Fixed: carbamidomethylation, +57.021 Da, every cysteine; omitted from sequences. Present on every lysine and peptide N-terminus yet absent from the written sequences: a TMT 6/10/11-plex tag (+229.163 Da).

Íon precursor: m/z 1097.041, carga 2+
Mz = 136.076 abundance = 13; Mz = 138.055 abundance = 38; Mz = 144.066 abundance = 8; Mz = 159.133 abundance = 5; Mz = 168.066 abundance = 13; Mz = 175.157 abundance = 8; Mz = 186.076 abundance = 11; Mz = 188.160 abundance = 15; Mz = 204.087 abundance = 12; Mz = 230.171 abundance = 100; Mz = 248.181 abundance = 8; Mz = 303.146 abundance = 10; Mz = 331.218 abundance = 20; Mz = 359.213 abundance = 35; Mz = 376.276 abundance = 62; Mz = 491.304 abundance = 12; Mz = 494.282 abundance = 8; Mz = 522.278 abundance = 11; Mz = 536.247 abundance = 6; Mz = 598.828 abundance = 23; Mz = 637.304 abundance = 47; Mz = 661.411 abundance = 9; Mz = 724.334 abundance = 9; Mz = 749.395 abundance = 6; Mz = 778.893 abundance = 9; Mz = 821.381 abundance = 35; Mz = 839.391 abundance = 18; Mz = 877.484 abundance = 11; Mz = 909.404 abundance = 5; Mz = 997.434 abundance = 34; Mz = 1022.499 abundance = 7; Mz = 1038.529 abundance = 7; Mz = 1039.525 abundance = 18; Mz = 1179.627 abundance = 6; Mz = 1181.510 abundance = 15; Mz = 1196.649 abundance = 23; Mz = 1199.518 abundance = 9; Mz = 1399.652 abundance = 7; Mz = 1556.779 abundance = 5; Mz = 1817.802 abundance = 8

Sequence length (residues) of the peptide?
The peptide is 15 residues long.

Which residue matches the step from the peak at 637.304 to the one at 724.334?
The interval measures 87.030 and matches serine (S), residue mass 87.032.

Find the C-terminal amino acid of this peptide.
It is lysine (K).

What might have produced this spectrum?
1. EYN(deam)STGDYRSEAVDK [confident, 99%]

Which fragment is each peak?
230.171 is cleaved tag, 376.276 is y(1), 637.304 is b(3), 359.213 is b(1), 997.434 is b(7), 1196.649 is y(8), 598.828 is y(8)^2, 331.218 is a(1), 136.076 is Y immonium, 491.304 is y(2), 522.278 is b(2), 877.484 is y(6), 661.411 is y(4), 778.893 is y(12)^2, 724.334 is b(4), 1817.802 is b(14), 494.282 is a(2), 536.247 is YRSE internal, 1179.627 is y(8)-NH3, 909.404 is b(14)^2, 1556.779 is y(12)

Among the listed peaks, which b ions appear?
b1, b2, b3, b4, b7 and b14.

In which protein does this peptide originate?
Tetraspanin-6 (Tspan6, O70401), residues 132 to 146.

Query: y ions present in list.
y1, y2, y4, y6, y8 and y12.

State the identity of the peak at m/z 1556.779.
The ion at m/z 1556.779 is y(12), corresponding to the last 12 residues (STGDYRSEAVDK), charge 1+.